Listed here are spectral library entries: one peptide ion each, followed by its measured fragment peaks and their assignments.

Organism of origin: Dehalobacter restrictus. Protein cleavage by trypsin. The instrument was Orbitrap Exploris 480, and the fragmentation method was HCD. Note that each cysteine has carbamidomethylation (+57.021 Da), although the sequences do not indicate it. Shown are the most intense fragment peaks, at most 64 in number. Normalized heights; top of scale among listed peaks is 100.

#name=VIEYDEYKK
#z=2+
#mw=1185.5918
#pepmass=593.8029
"mz","INTENSITY","label"
"110.071","2",""
"129.102","21","y1-H2O"
"130.086","3","y1-NH3"
"136.076","5","Imm-Y"
"147.113","7","y1"
"175.119","1",""
"185.165","100","a2"
"213.160","27","b2"
"215.139","6","internal IE-CO"
"243.134","7","internal IE"
"245.077","8","internal DE"
"247.108","2",""
"257.198","3","y2-H2O"
"265.119","3","internal EY-CO"
"275.103","3","internal EY-H2O"
"275.208","13","y2"
"279.098","2","internal YD"
"292.166","11","internal YK"
"293.114","3","internal EY"
"342.202","4","b3"
"355.071","2",""
"390.129","7","internal EYD-H2O"
"407.186","1",""
"408.140","13","internal EYD"
"421.207","1","internal EYK"
"423.205","1","y6++"
"438.271","13","y3"
"478.722","6","y7-H2O++"
"480.184","3",""
"487.727","2","y7++"
"491.177","1",""
"501.161","1",""
"509.187","2",""
"519.172","5",""
"521.222","1","internal IEYD"
"529.309","17",""
"537.182","10","internal EYDE"
"543.207","1",""
"544.268","5","y8++"
"549.302","2","y4-H2O"
"567.313","10","y4"
"571.204","3","internal YDEY"
"655.223","1",""
"672.250","4",""
"682.234","2",""
"682.340","11","y5"
"699.299","1",""
"700.246","4",""
"828.340","1",""
"845.403","30","y6"
"956.435","13","y7-H2O"
"974.445","68","y7"
"1087.529","13","y8"
END
Posterior probability: 0.99

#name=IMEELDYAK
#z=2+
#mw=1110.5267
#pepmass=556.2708
"mz","INTENSITY","label"
"110.071","26",""
"120.081","17",""
"124.112","6",""
"129.102","31","y1-H2O"
"130.086","20","y1-NH3"
"136.076","25","Imm-Y"
"147.113","33","y1"
"155.081","5",""
"155.118","5",""
"159.091","5",""
"159.113","4",""
"169.133","96",""
"173.128","5",""
"175.119","7",""
"183.113","4",""
"185.165","4",""
"188.071","16",""
"193.097","10",""
"197.128","4",""
"200.139","4","y2-H2O"
"201.124","4","y2-NH3"
"205.097","6",""
"217.137","100","a2"
"218.150","13","y2"
"221.092","5",""
"226.119","9",""
"229.119","5","internal LD"
"233.096","6","internal ME-CO"
"241.082","4","internal EE-H2O"
"245.132","15","b2"
"246.182","7",""
"259.093","9","internal EE"
"261.091","10","internal ME"
"354.166","6",""
"358.161","7","internal ELD"
"381.213","30","y3"
"390.133","8","internal MEE"
"392.182","4","internal LDY"
"469.193","13",""
"476.722","5",""
"487.204","10","internal EELD"
"496.240","22","y4"
"503.215","4","b4"
"546.287","4",""
"603.289","5",""
"609.325","21","y5"
"618.243","7",""
"622.270","4",""
"639.378","4",""
"650.266","4",""
"659.372","7",""
"720.353","5","y6-H2O"
"738.367","25","y6"
"753.463","4",""
"758.441","5",""
"791.366","5",""
"819.361","7",""
"849.398","16","y7-H2O"
"867.409","72","y7"
"878.400","4",""
"906.392","4",""
"980.435","5","y8-H2O"
"998.449","47","y8"
"1012.563","7",""
END
Posterior probability: 0.99

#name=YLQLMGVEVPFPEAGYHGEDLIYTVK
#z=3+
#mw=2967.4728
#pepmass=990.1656
"mz","INTENSITY","label"
"110.058","12",""
"129.102","26","y1-H2O"
"136.076","47","Imm-Y"
"147.113","16","y1"
"157.097","26","internal GV"
"197.128","10","internal VP"
"201.123","8","internal TV"
"214.155","18","internal LQ-CO"
"217.134","25",""
"227.103","8","internal PE"
"229.119","13","internal VE"
"242.150","34","internal LQ"
"245.129","22","internal LM"
"246.182","14","y2"
"249.160","49","a2"
"277.155","35","b2"
"286.140","41","internal GVE"
"298.140","10","internal PEA"
"347.229","21","y3"
"355.234","11","internal LQL"
"356.164","9",""
"373.190","10","internal QLM"
"385.209","11","internal GVEV"
"405.213","100","b3"
"408.195","8",""
"413.185","11",""
"417.180","21","internal MGVE"
"443.229","12",""
"471.224","11","internal PFPE"
"484.258","7",""
"488.254","8",""
"490.302","9","a4"
"510.293","27","y4"
"511.303","9",""
"512.254","12",""
"516.247","8",""
"518.297","29","b4"
"530.261","7",""
"565.273","8",""
"566.276","10",""
"649.335","8","b5"
"657.293","7",""
"714.826","8",""
"733.369","11","y13++"
"736.459","11","y6"
"836.887","9",""
"837.396","11",""
"846.416","89","y15++"
"919.951","11","y16++"
"968.478","79","y17++"
"973.487","8",""
"1018.011","16","y18++"
"1037.551","22","y9"
"1074.030","7",""
"1083.035","8",""
"1160.577","9","y21++"
"1174.610","22","y10"
"1182.542","11",""
"1200.493","7",""
"1394.694","15","y12"
"1426.664","11",""
"1465.731","11","y13"
"1691.824","28","y15"
"1935.948","25","y17"
END
Posterior probability: 0.99